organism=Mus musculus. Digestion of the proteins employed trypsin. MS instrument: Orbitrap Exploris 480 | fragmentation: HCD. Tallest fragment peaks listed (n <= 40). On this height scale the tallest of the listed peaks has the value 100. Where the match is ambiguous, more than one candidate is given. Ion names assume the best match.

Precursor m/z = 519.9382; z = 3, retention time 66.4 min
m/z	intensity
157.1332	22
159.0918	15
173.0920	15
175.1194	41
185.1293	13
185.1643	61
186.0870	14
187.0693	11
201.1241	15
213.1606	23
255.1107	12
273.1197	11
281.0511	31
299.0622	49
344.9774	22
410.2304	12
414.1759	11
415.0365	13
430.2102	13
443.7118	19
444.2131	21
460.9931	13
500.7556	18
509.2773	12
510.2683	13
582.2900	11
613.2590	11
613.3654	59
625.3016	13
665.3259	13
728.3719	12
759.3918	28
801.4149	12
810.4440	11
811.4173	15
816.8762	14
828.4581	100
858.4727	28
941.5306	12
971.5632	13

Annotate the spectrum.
{"159.0918": "imm. W", "175.1194": "y1", "186.0870": "b2", "255.1107": "b3-H2O", "273.1197": "b3", "759.3918": "y6", "858.4727": "y7", "971.5632": "y8"}

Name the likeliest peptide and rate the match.
ANSWQLVETPEKR, high